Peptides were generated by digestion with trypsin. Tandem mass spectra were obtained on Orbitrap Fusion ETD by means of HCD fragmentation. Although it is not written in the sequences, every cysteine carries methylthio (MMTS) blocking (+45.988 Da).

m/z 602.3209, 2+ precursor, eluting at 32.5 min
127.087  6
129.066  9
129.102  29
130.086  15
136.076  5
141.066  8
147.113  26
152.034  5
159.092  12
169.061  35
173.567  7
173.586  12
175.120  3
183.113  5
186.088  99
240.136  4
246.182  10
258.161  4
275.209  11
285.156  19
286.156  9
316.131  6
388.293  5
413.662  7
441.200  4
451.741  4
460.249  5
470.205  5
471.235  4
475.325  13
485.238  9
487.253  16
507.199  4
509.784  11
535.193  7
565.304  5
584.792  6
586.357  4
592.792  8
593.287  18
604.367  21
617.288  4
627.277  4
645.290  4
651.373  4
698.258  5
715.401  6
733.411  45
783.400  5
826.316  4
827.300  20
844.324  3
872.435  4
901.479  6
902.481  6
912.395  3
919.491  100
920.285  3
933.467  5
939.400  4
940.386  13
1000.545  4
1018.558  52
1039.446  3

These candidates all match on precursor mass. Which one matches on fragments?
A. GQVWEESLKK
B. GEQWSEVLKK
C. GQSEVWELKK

A; GQVWEESLKK. Matched ions (b and y): 13 for A, 3 for B and 6 for C.

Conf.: 0.99
Fragment annotation: y1-H2O (129.102); y1-NH3 (130.086); y1 (147.113); immonium W (159.092); b2-NH3 (169.061); b2 (186.088); internal VW-CO (258.161); y2 (275.209); b3 (285.156); internal VW (286.156); internal WE (316.131); y3 (388.293); y7-NH3^2 (451.741); y7^2 (460.249); b4 (471.235); y4 (475.325); y8^2 (509.784); y9-NH3^2 (565.304); y5-H2O (586.357); y5 (604.367); y6-H2O (715.401); y6 (733.411); y7-H2O (901.479); y7-H2O isotope (902.481); y7 (919.491); y8-H2O (1000.545); y8 (1018.558)